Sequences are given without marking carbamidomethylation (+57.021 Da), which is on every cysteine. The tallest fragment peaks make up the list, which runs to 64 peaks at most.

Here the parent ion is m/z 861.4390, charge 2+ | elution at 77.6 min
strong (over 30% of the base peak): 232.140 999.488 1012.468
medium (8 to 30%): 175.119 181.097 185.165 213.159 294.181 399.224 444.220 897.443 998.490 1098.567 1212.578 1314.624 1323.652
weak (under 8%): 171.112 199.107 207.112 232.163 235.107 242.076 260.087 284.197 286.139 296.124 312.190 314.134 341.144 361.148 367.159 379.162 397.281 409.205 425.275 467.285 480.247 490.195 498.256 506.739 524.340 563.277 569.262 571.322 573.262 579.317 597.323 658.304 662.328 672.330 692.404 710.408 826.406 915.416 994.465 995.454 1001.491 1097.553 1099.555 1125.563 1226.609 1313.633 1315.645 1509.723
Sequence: LVADPTLPGGEVEPDGR (high, 99%)
Modifications: none
Calculated monoisotopic mass: 1720.8632 Da
Precursor mass error: +0.2 ppm
Backbone bonds with an ion: 12 of 16
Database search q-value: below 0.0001
From protein: Replication protein (repA, Q5LKS5)
Location: 58-74
Residues whose order the peaks leave open: L1-V2, G9-E11, P14-D15
Peak identities:
mz,ion
171.112,int(VA)
175.119,y1
181.097,int(PT-H2O)
185.165,a2
199.107,int(PT)
213.159,b2
232.140,y2
284.197,b3
286.139,int(VAD)
294.181,int(PTL-H2O)
296.124,int(DPT-H2O)
312.190,int(PTL)
314.134,int(DPT)
341.144,int(PGGE)
399.224,b4
444.220,y4
506.739,y10++
563.277,y11++
573.262,y5
579.317,b6-H2O
597.323,b6
662.328,y13++
672.330,y6
692.404,b7-H2O
710.408,b7
915.416,y9
994.465,y10-H2O
1012.468,y10
1226.609,y12
1323.652,y13
1509.723,y15

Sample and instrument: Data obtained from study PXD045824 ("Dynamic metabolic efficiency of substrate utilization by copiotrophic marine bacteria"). The study's record names Alteromonas macleodii and Ruegeria pomeroyi DSS-3. Conditions of this sample: strain: DSS-3; material: cells; medium: acetate. Proteins were digested with trypsin. Data acquired on Orbitrap Fusion.